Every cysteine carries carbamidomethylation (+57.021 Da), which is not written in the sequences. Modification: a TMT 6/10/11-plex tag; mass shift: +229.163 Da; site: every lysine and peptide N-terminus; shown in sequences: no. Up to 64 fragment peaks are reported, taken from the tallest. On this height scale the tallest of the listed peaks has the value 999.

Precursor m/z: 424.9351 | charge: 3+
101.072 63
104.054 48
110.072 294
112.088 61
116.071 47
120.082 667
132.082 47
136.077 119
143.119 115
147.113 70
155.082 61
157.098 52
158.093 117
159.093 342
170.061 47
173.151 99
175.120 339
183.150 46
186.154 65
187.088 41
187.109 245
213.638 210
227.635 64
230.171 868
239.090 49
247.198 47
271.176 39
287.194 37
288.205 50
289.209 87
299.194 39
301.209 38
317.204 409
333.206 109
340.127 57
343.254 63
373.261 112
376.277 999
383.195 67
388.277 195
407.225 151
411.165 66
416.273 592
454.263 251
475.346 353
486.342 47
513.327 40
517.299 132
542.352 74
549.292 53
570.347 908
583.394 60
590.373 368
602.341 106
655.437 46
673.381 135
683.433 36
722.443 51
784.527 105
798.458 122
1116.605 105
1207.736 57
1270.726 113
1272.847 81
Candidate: SVPGIDVK
Est. probability: 99%
Modified residues: only the fixed ones
Theoretical neutral mass: 1271.7855 Da
Precursor error: -1.6 ppm
Bonds covered: 7 of 7
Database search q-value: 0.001
From protein: ABC-type transporter, periplasmic component: PAAT family (H16_A0772, Q0KDK2)
Location: 166-173
Taxon: Cupriavidus necator
Precursor neutral mass: 1271.783 Da
Stretches of unproven order: none
Interpreted peaks: 230.17 = cleaved tag, 289.21 = a1, 317.20 = b1, 376.28 = y1, 383.20 = PGID internal, 388.28 = a2, 416.27 = b2, 475.35 = y2, 513.33 = b3, 542.35 = a4, 570.35 = b4, 590.37 = y3, 655.44 = a5, 683.43 = b5, 798.46 = b6

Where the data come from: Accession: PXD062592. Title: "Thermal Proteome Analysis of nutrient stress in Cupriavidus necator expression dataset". Sample organism: Cupriavidus necator H16. Sample conditions: strain: H16; material: cells. Cleaved with trypsin. Measurements were performed with Q Exactive as the instrument. Fragment peaks have been charge-reduced to 1+ wherever their charge could be determined.